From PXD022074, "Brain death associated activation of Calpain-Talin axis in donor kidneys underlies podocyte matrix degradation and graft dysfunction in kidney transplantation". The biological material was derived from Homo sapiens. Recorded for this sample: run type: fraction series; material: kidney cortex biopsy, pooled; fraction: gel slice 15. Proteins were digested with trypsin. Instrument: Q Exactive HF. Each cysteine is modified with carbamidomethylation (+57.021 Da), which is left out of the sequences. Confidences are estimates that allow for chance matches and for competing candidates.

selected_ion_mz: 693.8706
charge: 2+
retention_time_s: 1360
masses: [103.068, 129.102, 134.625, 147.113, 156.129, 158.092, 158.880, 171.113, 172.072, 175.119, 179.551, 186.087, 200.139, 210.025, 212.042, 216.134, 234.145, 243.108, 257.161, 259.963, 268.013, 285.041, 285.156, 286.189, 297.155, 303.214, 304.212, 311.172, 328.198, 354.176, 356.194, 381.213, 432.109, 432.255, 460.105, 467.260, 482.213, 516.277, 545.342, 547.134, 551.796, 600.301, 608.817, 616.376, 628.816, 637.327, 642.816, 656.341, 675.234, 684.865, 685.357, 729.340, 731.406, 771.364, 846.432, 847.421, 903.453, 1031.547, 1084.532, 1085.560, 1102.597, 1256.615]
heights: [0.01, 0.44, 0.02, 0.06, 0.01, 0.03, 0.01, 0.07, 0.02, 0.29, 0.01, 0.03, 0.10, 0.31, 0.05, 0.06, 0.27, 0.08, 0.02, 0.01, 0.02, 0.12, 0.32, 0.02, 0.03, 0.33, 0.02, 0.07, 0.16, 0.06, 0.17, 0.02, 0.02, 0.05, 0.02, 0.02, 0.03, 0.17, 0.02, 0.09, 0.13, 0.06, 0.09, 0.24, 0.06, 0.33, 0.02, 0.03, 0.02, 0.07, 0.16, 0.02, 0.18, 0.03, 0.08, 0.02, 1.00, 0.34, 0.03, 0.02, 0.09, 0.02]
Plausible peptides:
1. IGNAKGDDALEKR, 99%
Modifications: none
Chemical formula: C57H99N19O21
Error: +0.3 ppm
Intensity explained: 71%
Cleavages seen: 12 of 12
From protein: Phosphoserine aminotransferase (PSAT1, Q9Y617)
Fragment ions:
| m/z | ion |
|---|---|
| 158.092 | y(1)-NH3 |
| 171.113 | b(2) |
| 172.072 | internal GN |
| 175.119 | y(1) |
| 186.087 | internal NA |
| 200.139 | internal AK |
| 243.108 | internal GNA |
| 257.161 | a(3) |
| 285.156 | b(3) |
| 286.189 | y(2)-NH3 |
| 303.214 | y(2) |
| 328.198 | a(4) |
| 356.194 | b(4) |
| 432.255 | y(3) |
| 467.260 | b(5)-NH3 |
| 516.277 | y(9) 2+ |
| 545.342 | y(4) |
| 551.796 | y(10) 2+ |
| 600.301 | y(11)-NH3 2+ |
| 608.817 | y(11) 2+ |
| 616.376 | y(5) |
| 628.816 | y(12)-NH3 2+ |
| 637.327 | y(12) 2+ |
| 656.341 | b(7) |
| 684.865 | parent-H2O 2+ |
| 685.357 | parent-NH3 2+ |
| 731.406 | y(6) |
| 771.364 | b(8) |
| 846.432 | y(7) |
| 903.453 | y(8) |
| 1031.547 | y(9) |
| 1084.532 | b(11) |
| 1085.560 | y(10)-NH3 |
| 1256.615 | y(12)-NH3 |